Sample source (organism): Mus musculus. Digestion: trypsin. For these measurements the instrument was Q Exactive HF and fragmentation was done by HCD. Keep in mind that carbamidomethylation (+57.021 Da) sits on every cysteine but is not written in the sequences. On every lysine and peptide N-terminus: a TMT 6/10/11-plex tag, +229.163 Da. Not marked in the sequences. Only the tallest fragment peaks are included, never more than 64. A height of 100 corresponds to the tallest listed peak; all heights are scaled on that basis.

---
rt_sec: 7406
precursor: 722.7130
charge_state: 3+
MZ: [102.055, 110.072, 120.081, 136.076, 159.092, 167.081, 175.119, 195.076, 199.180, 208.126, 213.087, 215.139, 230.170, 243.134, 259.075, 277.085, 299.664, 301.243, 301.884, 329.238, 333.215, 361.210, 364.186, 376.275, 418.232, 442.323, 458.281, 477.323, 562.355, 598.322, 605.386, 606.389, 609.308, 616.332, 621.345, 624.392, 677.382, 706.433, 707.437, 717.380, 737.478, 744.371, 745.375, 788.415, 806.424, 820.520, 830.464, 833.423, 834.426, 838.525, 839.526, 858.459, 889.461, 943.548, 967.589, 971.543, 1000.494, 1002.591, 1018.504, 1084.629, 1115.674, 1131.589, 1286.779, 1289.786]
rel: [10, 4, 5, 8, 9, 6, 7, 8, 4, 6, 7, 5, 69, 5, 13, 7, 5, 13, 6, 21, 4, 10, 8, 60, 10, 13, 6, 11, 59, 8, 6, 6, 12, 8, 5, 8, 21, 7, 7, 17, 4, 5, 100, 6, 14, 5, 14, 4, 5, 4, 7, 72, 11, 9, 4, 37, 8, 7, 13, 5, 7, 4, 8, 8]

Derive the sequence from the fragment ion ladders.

In neutral form, the 3+ precursor at m/z 722.7130 has a mass of 2165.117 Da.

y series (read from the C-terminus; start 19.018, water plus a proton):
y1 376.275: +357.257 = K(+229.16)
y2 562.355: +186.080 = W
y3 677.382: +115.027 = D
y4 806.424: +129.042 = E
Delta mass, final y ion to intact peptide (MH+): 1359.70 = an unresolved gap

b ions read from the N-terminal end; the starting point is a proton (1.007):
b1 361.210: +360.203 = M with the terminal +229.16
b2 418.232: +57.022 = G
b4 616.332: +198.100 = a gap that could be P + T
b5 745.375: +129.043 = E
b6 858.459: +113.084 = L/I
b7 971.543: +113.084 = L/I
b8 1084.629: +113.086 = L/I

Given the precursor mass, the b ion at 1084.629 and the y ion at 806.424 break bonds that are 276.08 apart: a gap that could be E + M(+15.99)

Sequence with mass gaps: MG[198.100]ELLL[276.08]EDWK. L stands for leucine or isoleucine, which have the same mass.

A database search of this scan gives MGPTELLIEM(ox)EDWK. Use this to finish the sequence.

PT weighs 198.100, for the gap of 198.100.
EM(ox) weighs 276.078, for the gap of 276.08.
Total: 2165.115 Da calculated, 2165.117 Da from the precursor.

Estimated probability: 0.99
Peak annotations: 102.055 imm E | 159.092 imm W | 215.139 int EL-CO | 230.170 intact tag | 243.134 int EL | 259.075 int EM(ox)-H2O | 277.085 int EM(ox) | 333.215 a1 | 361.210 b1 | 376.275 y1 | 418.232 b2 | 562.355 y2 | 598.322 b4-H2O | 616.332 b4 | 677.382 y3 | 717.380 a5 | 745.375 b5 | 788.415 y4-H2O | 806.424 y4 | 830.464 a6 | 858.459 b6 | 889.461 y5-CH4SO | 943.548 a7 | 971.543 b7 | 1018.504 y6-CH4SO | 1084.629 b8 | 1131.589 y7-CH4SO